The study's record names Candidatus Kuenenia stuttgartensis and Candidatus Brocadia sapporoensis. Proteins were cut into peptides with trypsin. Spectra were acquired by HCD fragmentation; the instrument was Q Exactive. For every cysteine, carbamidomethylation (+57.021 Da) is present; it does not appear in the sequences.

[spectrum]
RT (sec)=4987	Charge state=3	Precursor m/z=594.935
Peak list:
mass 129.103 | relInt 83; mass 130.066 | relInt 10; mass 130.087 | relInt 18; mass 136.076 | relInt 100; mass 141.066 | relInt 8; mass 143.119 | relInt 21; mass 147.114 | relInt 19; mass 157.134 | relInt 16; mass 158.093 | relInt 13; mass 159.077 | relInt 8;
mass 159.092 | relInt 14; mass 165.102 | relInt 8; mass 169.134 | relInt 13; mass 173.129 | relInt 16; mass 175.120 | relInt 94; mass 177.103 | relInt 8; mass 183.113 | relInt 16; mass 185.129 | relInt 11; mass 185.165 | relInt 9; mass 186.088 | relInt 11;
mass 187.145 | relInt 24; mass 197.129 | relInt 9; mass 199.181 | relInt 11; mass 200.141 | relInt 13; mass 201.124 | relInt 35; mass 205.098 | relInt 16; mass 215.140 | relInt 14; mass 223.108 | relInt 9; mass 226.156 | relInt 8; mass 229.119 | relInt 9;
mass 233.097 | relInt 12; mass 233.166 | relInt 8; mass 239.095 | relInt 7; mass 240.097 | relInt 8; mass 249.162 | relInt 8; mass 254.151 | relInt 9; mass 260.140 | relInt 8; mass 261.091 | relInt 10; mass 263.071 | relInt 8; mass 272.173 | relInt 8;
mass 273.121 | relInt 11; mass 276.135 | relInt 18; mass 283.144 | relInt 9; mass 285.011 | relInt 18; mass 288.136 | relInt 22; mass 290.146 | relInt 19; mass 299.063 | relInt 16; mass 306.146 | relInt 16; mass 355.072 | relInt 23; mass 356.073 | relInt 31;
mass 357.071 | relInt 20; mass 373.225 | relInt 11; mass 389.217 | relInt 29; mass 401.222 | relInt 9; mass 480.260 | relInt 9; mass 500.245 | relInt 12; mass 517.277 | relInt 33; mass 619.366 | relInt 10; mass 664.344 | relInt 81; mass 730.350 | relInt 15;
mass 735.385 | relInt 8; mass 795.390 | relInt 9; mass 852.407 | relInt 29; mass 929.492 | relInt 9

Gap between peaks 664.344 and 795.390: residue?
Observed 131.046, residue mass 131.040, matched to methionine (M).

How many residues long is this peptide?
The peptide is 15 residues long.

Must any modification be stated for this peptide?
The answer is yes: oxidation on M8.

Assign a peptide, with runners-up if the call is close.
* FGTIYSDM[Oxidation]GMFQVDR (0.99)

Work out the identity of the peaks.
imm. Y: 136.076
int. GT-H2O: 141.066
y1-NH3: 158.093
int. GT: 159.077
y1: 175.120
a2: 177.103
int. TI-CO: 187.145
int. TI-H2O: 197.129
b2: 205.098
int. TI: 215.140
int. DM[Oxidation]: 263.071
y2-NH3: 273.121
int. FQ: 276.135
b3-H2O: 288.136
y2: 290.146
b3: 306.146
y3: 389.217
b4-H2O: 401.222
y4-NH3: 500.245
y4: 517.277
y5: 664.344
y6: 795.390
y7: 852.407

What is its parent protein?
Hydroxylamine oxidoreductase (hao, Q1PX48, Kuenenia stuttgartiensis), residues 316 to 330 (shared; other genes: 1).